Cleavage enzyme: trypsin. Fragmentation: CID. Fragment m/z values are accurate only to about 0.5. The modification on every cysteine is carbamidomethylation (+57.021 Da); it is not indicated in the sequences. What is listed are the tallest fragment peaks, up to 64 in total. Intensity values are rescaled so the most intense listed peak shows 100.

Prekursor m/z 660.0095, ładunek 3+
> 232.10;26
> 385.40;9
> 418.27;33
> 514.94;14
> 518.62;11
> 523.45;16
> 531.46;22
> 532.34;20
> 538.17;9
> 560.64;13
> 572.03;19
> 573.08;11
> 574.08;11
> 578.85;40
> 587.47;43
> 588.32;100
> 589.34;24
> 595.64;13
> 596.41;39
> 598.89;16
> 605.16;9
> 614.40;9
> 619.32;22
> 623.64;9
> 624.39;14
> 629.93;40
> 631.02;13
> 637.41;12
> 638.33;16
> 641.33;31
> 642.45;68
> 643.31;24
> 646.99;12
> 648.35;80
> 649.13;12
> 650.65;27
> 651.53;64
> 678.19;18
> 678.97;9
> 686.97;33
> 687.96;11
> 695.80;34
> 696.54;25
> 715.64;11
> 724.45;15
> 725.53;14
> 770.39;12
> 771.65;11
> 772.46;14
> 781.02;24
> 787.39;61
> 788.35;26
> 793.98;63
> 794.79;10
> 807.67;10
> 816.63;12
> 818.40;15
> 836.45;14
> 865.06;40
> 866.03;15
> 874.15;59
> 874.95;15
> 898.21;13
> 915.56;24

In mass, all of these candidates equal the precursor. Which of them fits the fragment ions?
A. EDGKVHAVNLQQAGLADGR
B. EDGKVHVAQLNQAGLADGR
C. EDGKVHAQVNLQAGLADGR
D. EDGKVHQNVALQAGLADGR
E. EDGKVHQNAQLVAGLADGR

EDGKVHAVNLQQAGLADGR (A).

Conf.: 0.99
What each peak is: y_2 = 232.10; y_4 = 418.27; y_5 = 531.46; y_6 = 588.32; y_8 = 787.39; y_9 = 915.56; y_10++ = 514.94; y_11++ = 572.03; y_17+++ = 578.85; b_8 = 836.45; b_11++ = 596.41; b_13++ = 695.80; b_14++ = 724.45; b_15++ = 781.02; b_16++ = 816.63; b_17++ = 874.15; y_8-NH3 = 770.39; b_8-H2O = 818.40; b_11-H2O++ = 587.47; b_12-H2O++ = 651.53; b_13-H2O++ = 686.97; b_17-H2O++ = 865.06; y_6 M+1 = 589.34; y_8 M+1 = 788.35